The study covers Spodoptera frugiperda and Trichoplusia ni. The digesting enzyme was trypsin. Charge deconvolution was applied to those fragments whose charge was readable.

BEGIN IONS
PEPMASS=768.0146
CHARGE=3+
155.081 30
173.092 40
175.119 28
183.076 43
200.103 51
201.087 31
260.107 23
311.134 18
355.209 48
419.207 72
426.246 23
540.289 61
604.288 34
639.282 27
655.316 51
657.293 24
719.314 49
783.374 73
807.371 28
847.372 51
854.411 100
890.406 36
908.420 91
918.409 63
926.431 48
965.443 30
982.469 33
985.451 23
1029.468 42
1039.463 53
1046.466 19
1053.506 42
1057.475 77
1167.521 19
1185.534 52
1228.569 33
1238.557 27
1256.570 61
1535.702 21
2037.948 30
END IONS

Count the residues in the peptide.
It has 21 residues.

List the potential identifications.
EAANDRPATMQAQAQDNAPM(ox)R - near certain, 99%

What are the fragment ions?
854.41 = y(8)-CH4SO+; 908.42 = b(9)-H2O+; 1057.48 = b(10)+; 783.37 = y(7)-CH4SO+; 419.21 = y(3)+; 918.41 = y(8)+; 540.29 = y(5)-CH4SO+; 1256.57 = b(12)+; 1039.46 = b(10)-H2O+; 1185.53 = b(11)+; 655.32 = y(6)-CH4SO+; 847.37 = y(7)+; 200.10 = internal QA; 719.31 = y(6)+; 355.21 = y(3)-CH4SO+; 926.43 = b(9)+; 183.08 = b(2)-H2O+; 1053.51 = y(10)-CH4SO+; 173.09 = a(2)+; 604.29 = y(5)+; 982.47 = y(9)-CH4SO+; 1228.57 = a(12)+; 201.09 = b(2)+; 2037.95 = y(19)-CH4SO+; 807.37 = b(8)-H2O+; 175.12 = y(1)+; 639.28 = b(6)-H2O+; 1238.56 = b(12)-H2O+; 657.29 = b(6)+; 426.25 = y(4)-CH4SO+; 260.11 = internal MQ; 1046.47 = y(9)+; 1167.52 = b(11)-H2O+

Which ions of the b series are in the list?
b2, b6, b9, b10, b11 and b12.

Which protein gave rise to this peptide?
BCL2-associated athanogene 6 (LOC118268583, A0A9R0D3S9, Spodoptera frugiperda), residues 1225 to 1245 (shared; other genes: 1).

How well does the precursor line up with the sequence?
With a calculated m/z of 768.0148, the error comes to -0.3 ppm.

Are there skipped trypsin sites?
Missed sites: 0.